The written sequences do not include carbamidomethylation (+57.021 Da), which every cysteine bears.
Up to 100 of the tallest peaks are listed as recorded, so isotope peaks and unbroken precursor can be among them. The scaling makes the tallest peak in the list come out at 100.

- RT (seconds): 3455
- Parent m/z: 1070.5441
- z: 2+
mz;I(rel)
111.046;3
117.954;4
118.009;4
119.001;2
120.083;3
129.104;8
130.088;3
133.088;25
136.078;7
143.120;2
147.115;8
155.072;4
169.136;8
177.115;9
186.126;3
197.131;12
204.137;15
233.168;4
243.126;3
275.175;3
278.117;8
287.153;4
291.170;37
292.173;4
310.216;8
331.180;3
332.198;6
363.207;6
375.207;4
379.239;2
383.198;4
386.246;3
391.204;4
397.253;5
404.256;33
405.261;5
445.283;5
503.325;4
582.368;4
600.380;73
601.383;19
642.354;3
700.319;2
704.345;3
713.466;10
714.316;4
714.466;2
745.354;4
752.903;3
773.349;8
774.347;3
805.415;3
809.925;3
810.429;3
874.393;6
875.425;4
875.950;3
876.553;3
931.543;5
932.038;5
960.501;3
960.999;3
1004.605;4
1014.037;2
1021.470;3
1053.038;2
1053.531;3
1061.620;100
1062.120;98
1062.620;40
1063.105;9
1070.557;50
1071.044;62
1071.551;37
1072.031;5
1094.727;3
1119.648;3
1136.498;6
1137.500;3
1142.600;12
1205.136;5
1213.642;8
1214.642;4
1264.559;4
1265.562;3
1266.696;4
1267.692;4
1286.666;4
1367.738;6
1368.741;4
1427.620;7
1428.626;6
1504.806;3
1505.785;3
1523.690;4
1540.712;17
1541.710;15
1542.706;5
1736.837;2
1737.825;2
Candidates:
#1 GYGIMNHTFDQYLPVLSGK (99%)
Modifications: none | Monoisotopic mass: 2139.0459 Da | Precursor mass error: +13.0 ppm | Backbone bonds with an ion: 17 of 18 | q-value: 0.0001 | Observed mass: 2139.074 Da
Peak labels: 120.08 imm(F), 129.10 y_1-H2O, 130.09 y_1-NH3, 136.08 imm(Y), 147.12 y_1, 169.14 int. PV-CO, 186.13 y_2-H2O, 197.13 int. PV, 204.14 y_2, 278.12 b_3, 291.17 y_3, 292.17 y_3 isotope, 310.22 int. LPV, 363.21 a_4, 386.25 y_4-H2O, 391.20 b_4, 404.26 y_4, 405.26 y_4 isotope, 503.33 y_5, 582.37 y_6-H2O, 600.38 y_6, 601.38 y_6 isotope, 713.47 y_7, 714.32 b_12²⁺, 714.47 y_7 isotope, 745.35 a_7, 752.90 y_13²⁺, 773.35 b_7, 774.35 b_7 isotope, 809.93 y_14²⁺, 810.43 y_14²⁺ isotope, 874.39 b_8, 960.50 y_17²⁺, 961.00 y_17²⁺ isotope, 1021.47 b_9, 1136.50 b_10, 1137.50 b_10 isotope, 1264.56 b_11, 1265.56 b_11 isotope, 1266.70 y_11, 1267.69 y_11 isotope, 1367.74 y_12, 1368.74 y_12 isotope, 1427.62 b_12, 1428.63 b_12 isotope, 1504.81 y_13, 1523.69 b_13-NH3, 1540.71 b_13, 1541.71 b_13 isotope, 1542.71 b_13 2nd isotope, 1736.84 b_15

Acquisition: Sample conditions: material: bacterial cells; medium: meat simulation medium; time: exponential growth phase. The protein sample was treated with trypsin for digestion. The spectra come from Q Exactive HF-X, and fragmentation was by HCD.